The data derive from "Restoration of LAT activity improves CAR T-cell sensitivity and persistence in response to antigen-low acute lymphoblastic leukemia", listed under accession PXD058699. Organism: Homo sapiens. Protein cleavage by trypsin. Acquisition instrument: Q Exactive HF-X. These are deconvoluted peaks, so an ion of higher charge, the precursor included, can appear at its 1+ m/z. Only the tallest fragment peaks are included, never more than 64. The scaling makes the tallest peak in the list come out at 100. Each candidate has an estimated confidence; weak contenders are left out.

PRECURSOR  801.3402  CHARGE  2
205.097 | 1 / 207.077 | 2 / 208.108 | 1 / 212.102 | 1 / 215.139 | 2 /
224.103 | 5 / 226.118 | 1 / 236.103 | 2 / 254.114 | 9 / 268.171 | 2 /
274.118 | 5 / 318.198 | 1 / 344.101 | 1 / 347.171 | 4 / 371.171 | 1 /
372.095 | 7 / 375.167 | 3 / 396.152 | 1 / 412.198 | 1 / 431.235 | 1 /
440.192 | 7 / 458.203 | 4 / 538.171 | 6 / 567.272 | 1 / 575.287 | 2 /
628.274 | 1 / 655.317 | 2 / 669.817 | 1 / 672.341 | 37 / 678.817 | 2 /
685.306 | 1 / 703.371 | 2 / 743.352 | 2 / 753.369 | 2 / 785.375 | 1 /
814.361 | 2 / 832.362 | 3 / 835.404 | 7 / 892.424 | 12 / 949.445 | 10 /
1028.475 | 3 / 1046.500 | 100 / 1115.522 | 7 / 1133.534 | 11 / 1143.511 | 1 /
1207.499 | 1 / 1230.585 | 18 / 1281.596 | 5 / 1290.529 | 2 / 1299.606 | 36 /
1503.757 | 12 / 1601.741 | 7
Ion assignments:
m/z 268.17: y2
m/z 431.24: y3
m/z 575.29: y5
m/z 672.34: y6
m/z 835.40: y7
m/z 892.42: y8
m/z 949.45: y9
m/z 1046.50: y10
m/z 1133.53: y11
m/z 567.27: y11++
m/z 1230.59: y12
m/z 205.10: b2
m/z 372.10: b3
m/z 655.32: y6-NH3
m/z 1115.52: y11-H2O
m/z 1299.61: y13-H3PO4
m/z 678.82: y14-H3PO4++
m/z 274.12: b3-H3PO4
m/z 371.17: b4-H3PO4
m/z 458.20: b5-H3PO4
m/z 538.17: b5-H2O
m/z 832.36: b9-H3PO4
m/z 344.10: a3
m/z 212.10: internal PGG
m/z 375.17: internal PGGY
Suggested sequence: FGS[Phospho]PSPGGYPGSYSR[Label:13C(6)]
Confidence in the match: very strong
Theoretical neutral mass: 1600.6655 Da | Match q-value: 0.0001 | Organism: Homo sapiens | Order not shown by the fragments: F1-G2, G11-S12, S14-R15